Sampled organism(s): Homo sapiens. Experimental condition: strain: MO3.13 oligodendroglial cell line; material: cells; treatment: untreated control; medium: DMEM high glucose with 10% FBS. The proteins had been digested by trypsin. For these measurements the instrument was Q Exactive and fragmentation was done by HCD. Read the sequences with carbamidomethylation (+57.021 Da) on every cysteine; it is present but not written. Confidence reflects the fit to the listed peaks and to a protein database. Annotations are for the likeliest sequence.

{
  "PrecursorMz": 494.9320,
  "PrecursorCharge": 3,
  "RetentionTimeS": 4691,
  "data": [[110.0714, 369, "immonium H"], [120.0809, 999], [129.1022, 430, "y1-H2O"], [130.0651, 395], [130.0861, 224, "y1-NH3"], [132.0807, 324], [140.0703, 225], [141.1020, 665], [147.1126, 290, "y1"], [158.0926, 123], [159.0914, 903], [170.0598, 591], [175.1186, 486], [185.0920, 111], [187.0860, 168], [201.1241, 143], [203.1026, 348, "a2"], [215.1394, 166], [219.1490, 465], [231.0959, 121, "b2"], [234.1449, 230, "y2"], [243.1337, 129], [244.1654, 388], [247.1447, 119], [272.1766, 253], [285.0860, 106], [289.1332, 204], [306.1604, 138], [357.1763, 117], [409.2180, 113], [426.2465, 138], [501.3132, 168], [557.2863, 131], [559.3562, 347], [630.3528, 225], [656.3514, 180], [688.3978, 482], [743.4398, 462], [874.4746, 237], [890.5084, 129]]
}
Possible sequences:
1) TELDAHLENLLSK | 90%
Mods: none
Calculated monoisotopic mass: 1481.7726 Da
Precursor error: +1.1 ppm
Explained intensity: 17%
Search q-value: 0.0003
Source protein: Endophilin-B1 (SH3GLB1, Q9Y371)
Residues: 36-48
Species: Homo sapiens
Observed mass: 1481.774 Da
Another precursor seems to contribute: VFLENVIR, 2+, precursor 495.29. Ions: y1 (175.1186), b2 (247.1447), y4 (501.3132), y5 (630.3528), y6 (743.4398), y7 (890.5084)